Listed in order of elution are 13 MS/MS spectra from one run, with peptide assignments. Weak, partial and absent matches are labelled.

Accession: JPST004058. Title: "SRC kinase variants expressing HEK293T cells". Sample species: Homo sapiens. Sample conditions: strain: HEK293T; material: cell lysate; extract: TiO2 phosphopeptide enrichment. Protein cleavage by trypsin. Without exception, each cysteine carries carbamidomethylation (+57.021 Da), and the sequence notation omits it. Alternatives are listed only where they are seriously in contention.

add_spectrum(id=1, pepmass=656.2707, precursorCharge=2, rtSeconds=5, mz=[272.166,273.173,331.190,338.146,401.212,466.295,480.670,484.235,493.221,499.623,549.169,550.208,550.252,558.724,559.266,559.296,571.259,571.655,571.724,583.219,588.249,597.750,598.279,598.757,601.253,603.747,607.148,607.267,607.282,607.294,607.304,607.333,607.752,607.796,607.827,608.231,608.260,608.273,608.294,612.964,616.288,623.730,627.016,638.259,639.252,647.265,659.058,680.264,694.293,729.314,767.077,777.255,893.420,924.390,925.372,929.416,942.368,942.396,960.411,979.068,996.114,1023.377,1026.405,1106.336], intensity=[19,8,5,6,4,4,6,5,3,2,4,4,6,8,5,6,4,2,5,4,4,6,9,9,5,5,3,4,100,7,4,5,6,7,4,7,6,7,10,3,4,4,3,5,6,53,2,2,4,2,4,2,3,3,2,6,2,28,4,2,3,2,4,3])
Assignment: ERDAEQSGS[Phospho]PR (80%); else ERDAEQS[Phospho]GSPR (10%)
The peaks do not settle the modification site.
From protein: Nuclear factor 1 C-type (NFIC, P08651)
Taxon: Homo sapiens
Neutral mass: 1310.527 Da
Peak assignments under the best match: y2 = 272.166; y5 = 583.219; b5 = 601.253; precursor-H3PO4²⁺ = 607.282; precursor-H2O²⁺ = 647.265; b6 = 729.314; b9-H3PO4 = 942.396; y9 = 1026.405

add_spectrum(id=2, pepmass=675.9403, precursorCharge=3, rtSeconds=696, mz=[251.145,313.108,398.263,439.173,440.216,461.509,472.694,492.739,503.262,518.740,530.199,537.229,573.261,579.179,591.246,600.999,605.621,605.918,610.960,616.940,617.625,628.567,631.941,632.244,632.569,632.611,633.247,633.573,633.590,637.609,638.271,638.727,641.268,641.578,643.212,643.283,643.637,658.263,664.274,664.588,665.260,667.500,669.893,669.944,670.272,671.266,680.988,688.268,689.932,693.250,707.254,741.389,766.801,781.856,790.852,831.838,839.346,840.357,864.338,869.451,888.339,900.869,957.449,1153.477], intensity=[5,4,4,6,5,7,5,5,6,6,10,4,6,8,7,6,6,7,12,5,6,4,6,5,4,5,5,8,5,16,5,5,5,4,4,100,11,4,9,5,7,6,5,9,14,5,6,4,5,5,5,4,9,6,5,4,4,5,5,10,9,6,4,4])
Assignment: LHGRS[Phospho]DES[Phospho]DQQESLHK (90%)
Precursor mass error: +0.0 ppm
From protein: Translation initiation factor eIF2B subunit beta (EIF2B2, P49770)
Taxon: Homo sapiens
Neutral mass: 2024.799 Da
Peak assignments: b8-H3PO4²⁺ = 472.694; y8²⁺ = 492.739; b9-H3PO4²⁺ = 530.199; b9²⁺ = 579.179; y10-NH3²⁺ = 632.244; b10²⁺ = 643.212; precursor-H3PO4³⁺ = 643.283; b11-H3PO4²⁺ = 658.263; precursor-H2O³⁺ = 669.944; precursor-NH3³⁺ = 670.272; b11²⁺ = 707.254; y6 = 741.389; y14-H3PO4²⁺ = 839.346; y7 = 869.451; y14²⁺ = 888.339

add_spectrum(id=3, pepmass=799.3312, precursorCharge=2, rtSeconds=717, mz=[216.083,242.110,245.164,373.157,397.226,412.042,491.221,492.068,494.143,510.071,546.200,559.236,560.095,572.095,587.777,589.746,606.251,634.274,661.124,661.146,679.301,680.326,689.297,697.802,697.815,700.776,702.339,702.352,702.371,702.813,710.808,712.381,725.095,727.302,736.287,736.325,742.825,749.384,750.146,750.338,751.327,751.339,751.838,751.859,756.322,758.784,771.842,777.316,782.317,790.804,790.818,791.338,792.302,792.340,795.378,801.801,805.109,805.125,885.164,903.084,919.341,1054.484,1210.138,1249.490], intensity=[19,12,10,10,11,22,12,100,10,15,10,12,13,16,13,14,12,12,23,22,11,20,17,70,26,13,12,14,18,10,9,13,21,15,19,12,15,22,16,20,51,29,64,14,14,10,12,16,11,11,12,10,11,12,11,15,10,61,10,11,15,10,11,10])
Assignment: SATEYKNEEY[Phospho]QR (40%); else S[Phospho]ATEYKNEEYQR (10%); else SATEY[Phospho]KNEEYQR (5%)
The peaks do not settle the modification site.
Neutral mass: 1596.648 Da
Peak assignments under the best match: b3-H2O = 242.110; y3 = 546.200; b6 = 680.326; precursor-H3PO4²⁺ = 750.338; precursor-NH3²⁺ = 790.818

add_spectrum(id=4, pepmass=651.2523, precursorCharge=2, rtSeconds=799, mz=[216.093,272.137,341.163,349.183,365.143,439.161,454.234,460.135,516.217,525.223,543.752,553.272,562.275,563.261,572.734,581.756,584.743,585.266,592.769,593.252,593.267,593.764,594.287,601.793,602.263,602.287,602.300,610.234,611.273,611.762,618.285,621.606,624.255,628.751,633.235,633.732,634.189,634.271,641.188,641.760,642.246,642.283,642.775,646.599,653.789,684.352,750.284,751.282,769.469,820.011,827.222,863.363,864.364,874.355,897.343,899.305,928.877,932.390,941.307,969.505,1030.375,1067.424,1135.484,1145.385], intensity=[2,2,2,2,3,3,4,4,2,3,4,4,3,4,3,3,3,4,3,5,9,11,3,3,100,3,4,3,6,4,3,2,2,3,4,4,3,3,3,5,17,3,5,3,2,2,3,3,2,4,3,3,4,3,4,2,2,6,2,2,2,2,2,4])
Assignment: RDS[Phospho]LGTY[Phospho]SSR (95%)
Precursor mass error: +3.9 ppm
From protein: 182 kDa tankyrase-1-binding protein (TNKS1BP1, Q9C0C2)
Taxon: Homo sapiens
Neutral mass: 1300.490 Da
Peak assignments: b2 = 272.137; b3-H3PO4 = 341.163; y3 = 349.183; internal S[Phospho]LGT = 439.161; b4-H3PO4 = 454.234; precursor-H3PO4²⁺ = 602.263; precursor-H2O²⁺ = 642.246; y6 = 750.284; y7 = 863.363; y8-H3PO4 = 932.390; y8 = 1030.375; y9 = 1145.385

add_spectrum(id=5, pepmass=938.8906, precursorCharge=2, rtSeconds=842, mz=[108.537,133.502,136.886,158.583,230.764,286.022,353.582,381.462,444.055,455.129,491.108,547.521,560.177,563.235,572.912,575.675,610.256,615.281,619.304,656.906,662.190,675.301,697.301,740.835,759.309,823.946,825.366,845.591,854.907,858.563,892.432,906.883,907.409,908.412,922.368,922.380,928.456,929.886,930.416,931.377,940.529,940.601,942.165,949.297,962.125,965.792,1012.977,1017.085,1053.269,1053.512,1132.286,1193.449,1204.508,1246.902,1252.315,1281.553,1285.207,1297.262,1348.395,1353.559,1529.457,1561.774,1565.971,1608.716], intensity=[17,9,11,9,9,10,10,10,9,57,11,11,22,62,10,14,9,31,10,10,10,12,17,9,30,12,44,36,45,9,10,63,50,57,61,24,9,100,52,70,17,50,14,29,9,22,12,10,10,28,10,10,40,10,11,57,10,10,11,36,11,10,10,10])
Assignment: S[Phospho]TQYLNQHQTAAM[Oxidation]CK (80%)
Neutral mass: 1875.767 Da
Peak assignments: b4 = 560.177; y6 = 697.301; y12²⁺ = 740.835; y7 = 825.366; precursor-CH4SO²⁺ = 906.883; precursor-H2O²⁺ = 929.886; y10 = 1204.508; y13 = 1608.716

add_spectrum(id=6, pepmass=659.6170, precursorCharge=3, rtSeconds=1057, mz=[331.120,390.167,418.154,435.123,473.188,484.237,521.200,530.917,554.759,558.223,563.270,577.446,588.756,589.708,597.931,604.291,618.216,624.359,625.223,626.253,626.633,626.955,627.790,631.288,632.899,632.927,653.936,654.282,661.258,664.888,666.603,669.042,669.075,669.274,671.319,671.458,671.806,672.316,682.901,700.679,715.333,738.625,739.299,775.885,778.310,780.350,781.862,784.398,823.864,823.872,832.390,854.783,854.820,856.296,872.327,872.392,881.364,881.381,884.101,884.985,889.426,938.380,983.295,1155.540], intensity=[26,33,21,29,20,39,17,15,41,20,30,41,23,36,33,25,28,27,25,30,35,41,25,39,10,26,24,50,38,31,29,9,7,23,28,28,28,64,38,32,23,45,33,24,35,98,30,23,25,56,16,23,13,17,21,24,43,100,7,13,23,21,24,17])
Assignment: SQDSMSSDTARTS[Phospho]PVTAR (70%); else SQDSMSSDTARTSPVT[Phospho]AR (10%); else SQDSMSSDTART[Phospho]SPVTAR (5%)
The peaks do not settle the modification site.
From protein: DNA replication licensing factor MCM3 (MCM3, P25205)
Taxon: Homo sapiens
Neutral mass: 1975.829 Da
Peak assignments under the best match: b3 = 331.120; b4 = 418.154; y8²⁺ = 484.237; b6-H2O = 618.216; precursor-H3PO4³⁺ = 626.955; y11²⁺ = 627.790; precursor-NH3³⁺ = 653.936; y12²⁺ = 671.319; y14²⁺ = 780.350; y15²⁺ = 823.864; y16-H3PO4²⁺ = 832.390; y16²⁺ = 881.381

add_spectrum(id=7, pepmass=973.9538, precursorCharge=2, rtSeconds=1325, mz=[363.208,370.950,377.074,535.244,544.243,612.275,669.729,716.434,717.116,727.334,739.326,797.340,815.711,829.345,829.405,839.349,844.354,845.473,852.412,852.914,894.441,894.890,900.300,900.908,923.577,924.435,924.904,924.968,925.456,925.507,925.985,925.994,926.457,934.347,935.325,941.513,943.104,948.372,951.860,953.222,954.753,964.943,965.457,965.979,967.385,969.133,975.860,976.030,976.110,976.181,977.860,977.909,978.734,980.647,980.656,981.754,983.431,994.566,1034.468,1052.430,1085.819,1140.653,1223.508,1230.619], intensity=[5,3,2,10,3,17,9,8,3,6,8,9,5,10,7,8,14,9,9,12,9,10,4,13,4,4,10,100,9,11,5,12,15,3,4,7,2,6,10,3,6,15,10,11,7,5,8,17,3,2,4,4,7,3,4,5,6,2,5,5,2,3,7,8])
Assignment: AAQGSQS[Phospho]PTGHEGGTIQLK (55%); else AAQGSQSPT[Phospho]GHEGGTIQLK (30%); else AAQGS[Phospho]QSPTGHEGGTIQLK (5%)
The peaks do not settle the modification site.
From protein: Trophinin (TRO, Q12816)
Taxon: Homo sapiens
Neutral mass: 1945.893 Da
Peak assignments under the best match: b7-H3PO4 = 612.275; y7 = 716.434; b17²⁺ = 844.354; y8 = 845.473; b18²⁺ = 900.908; precursor-H3PO4²⁺ = 924.968; precursor-H2O²⁺ = 964.943; precursor-NH3²⁺ = 965.457

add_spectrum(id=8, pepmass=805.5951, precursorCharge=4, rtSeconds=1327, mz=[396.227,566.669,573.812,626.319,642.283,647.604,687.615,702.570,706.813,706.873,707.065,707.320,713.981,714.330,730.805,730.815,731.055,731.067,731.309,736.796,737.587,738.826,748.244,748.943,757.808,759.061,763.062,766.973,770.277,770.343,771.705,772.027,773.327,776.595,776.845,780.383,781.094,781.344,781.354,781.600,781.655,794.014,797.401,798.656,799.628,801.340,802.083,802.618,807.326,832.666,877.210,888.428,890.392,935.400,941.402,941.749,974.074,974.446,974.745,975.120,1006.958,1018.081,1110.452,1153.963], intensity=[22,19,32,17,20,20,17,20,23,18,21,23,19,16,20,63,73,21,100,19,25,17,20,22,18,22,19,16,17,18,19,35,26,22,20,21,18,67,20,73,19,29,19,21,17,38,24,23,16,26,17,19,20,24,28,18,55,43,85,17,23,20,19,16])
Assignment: VAEPGAEATSSTGEES[Phospho]GS[Phospho]EHPPAVPMHNKR (20%); else VAEPGAEATSST[Phospho]GEES[Phospho]GSEHPPAVPMHNKR (10%); else VAEPGAEATSS[Phospho]TGEES[Phospho]GSEHPPAVPMHNKR (10%)
The peaks do not settle the modification site.
Neutral mass: 3218.351 Da
Peak assignments under the best match: y10²⁺ = 573.812; y12²⁺ = 706.873; y27⁴⁺ = 730.805; y28⁴⁺ = 763.062; precursor-H3PO4⁴⁺ = 781.094; y13-H2O²⁺ = 781.354; y21³⁺ = 798.656; precursor-NH3⁴⁺ = 801.340; y27³⁺ = 974.074; y19²⁺ = 1110.452; y20²⁺ = 1153.963

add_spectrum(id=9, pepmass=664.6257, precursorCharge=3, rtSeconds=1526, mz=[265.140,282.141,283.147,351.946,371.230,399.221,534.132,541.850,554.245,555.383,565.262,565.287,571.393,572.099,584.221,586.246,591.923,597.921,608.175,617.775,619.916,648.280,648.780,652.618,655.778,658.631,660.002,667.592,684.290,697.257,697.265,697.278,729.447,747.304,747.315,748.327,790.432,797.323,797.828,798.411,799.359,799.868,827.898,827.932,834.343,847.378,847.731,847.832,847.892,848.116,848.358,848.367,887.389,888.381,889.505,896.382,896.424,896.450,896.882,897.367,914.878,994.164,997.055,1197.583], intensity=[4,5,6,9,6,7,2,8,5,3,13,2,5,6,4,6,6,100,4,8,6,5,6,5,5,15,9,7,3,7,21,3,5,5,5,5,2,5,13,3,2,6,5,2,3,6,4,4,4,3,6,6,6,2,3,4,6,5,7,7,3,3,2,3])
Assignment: SLPTTVPES[Phospho]PNY[Phospho]RNTR (65%); else SLPTTVPES[Phospho]PNYRNT[Phospho]R (15%); else SLPTTVPESPNY[Phospho]RNT[Phospho]R (10%)
The peaks do not settle the modification site.
From protein: La-related protein 1 (LARP1, Q6PKG0)
Taxon: Homo sapiens
Neutral mass: 1990.855 Da
Peak assignments under the best match: a4 = 371.230; b4 = 399.221; y8²⁺ = 584.221; y14³⁺ = 597.921; y10-H3PO4²⁺ = 648.280; y10-H3PO4²⁺ isotope = 648.780; precursor-H2O³⁺ = 658.631; y10²⁺ = 697.265; y12-H3PO4²⁺ = 748.327; y12²⁺ = 797.323; y14-H3PO4²⁺ = 847.378; y14²⁺ = 896.382; y14²⁺ isotope = 896.882

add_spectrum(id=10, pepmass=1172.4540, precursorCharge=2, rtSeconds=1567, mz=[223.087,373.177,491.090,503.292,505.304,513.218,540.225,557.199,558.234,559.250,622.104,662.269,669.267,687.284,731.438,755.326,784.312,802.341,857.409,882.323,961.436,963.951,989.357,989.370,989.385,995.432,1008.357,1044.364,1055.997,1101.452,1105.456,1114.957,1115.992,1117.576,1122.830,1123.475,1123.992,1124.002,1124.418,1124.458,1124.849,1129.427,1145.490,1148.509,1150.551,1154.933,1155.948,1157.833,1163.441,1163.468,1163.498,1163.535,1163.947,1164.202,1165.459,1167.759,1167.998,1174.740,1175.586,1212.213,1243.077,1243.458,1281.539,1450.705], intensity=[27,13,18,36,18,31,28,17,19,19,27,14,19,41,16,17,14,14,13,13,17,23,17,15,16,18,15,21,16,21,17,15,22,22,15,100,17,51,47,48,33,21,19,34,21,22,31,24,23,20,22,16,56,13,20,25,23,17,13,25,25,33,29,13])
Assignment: EEGELEDGEIS[Phospho]DDDNNSQIR (90%)
Precursor mass error: -3.8 ppm
From protein: Zinc finger C3H1 domain-containing protein (ZFC3H1, O60293)
Taxon: Homo sapiens
Neutral mass: 2342.893 Da
Peak assignments: y4 = 503.292; b5-H2O = 540.225; b5 = 558.234; b6-H2O = 669.267; b6 = 687.284; b7-H2O = 784.312; y8 = 961.436; b10 = 1101.452; precursor-H3PO4²⁺ = 1123.475; y10-H3PO4 = 1145.490; precursor-H2O²⁺ = 1163.441; precursor-NH3²⁺ = 1163.947; y10 = 1243.458

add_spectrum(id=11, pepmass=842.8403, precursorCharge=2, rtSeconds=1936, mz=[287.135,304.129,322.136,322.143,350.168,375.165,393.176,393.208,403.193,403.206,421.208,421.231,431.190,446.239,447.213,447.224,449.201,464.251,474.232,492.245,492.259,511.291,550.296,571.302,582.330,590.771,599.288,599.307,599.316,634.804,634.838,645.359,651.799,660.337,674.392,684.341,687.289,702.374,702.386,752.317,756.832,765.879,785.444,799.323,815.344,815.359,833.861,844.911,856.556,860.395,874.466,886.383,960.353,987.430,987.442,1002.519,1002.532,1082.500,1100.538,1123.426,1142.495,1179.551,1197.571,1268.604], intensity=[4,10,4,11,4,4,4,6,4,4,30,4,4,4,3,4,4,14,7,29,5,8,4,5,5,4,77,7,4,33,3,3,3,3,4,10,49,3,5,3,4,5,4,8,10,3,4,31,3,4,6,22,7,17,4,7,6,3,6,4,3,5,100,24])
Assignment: SQAFQYYYES[Phospho]YR (55%); else SQAFQYY[Phospho]YESYR (15%); else SQAFQYYY[Phospho]ESYR (10%); else SQAFQYYYESY[Phospho]R (5%)
The peaks do not settle the modification site.
From protein: Intraflagellar transport protein 88 homolog (IFT88, Q13099)
Taxon: Homo sapiens
Neutral mass: 1683.666 Da
Peak assignments under the best match: b3 = 287.135; y11²⁺ = 799.323; y6 = 960.353; y7 = 1123.426

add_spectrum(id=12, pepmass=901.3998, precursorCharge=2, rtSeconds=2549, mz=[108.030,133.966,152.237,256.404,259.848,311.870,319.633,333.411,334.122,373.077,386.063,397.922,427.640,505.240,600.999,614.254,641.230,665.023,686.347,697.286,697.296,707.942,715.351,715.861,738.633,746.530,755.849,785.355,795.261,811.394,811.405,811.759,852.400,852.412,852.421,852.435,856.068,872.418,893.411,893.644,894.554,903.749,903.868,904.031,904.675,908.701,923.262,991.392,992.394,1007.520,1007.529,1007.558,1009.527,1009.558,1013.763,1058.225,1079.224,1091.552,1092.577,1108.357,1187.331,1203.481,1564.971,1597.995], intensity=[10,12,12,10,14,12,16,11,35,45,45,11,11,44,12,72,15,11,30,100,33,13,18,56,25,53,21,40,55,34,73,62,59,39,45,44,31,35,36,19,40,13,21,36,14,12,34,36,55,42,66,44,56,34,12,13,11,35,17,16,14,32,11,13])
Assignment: Y[Phospho]EKLT[Phospho]PVPDSFFAK (90%)
Precursor mass error: +4.1 ppm
From protein: Pre-mRNA-processing factor 6 (PRPF6, O94906)
Taxon: Homo sapiens
Neutral mass: 1800.785 Da
Peak assignments: b2 = 373.077; b4 = 614.254; b5-H3PO4 = 697.296; y12²⁺ = 715.351; b5 = 795.261; y7 = 811.394; precursor-H3PO4²⁺ = 852.412; b7-H3PO4 = 893.411; b7 = 991.392; y9 = 1007.520; b9 = 1203.481

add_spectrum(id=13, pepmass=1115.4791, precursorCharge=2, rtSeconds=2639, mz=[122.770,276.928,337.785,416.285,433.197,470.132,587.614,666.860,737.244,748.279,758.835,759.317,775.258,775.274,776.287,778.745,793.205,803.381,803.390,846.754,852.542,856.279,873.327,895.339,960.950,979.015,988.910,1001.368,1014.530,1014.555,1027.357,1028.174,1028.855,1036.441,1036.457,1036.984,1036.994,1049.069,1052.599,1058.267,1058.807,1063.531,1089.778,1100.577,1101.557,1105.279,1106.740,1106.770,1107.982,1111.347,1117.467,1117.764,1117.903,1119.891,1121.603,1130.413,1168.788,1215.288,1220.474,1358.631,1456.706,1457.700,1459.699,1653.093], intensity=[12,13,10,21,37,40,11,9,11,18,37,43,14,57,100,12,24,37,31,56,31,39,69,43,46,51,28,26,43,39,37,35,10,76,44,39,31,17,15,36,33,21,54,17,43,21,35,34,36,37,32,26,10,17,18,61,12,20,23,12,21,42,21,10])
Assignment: SAPY[Phospho]EFPEESPIEQLEER (90%)
Precursor mass error: -3.5 ppm
From protein: AMP deaminase 2 (AMPD2, Q01433)
Taxon: Homo sapiens
Neutral mass: 2228.944 Da
Peak assignments: y3 = 433.197; b6 = 775.274; y6 = 803.390; b8 = 1001.368; y16²⁺ = 1036.441; y9 = 1100.577; b9 = 1130.413; y11 = 1358.631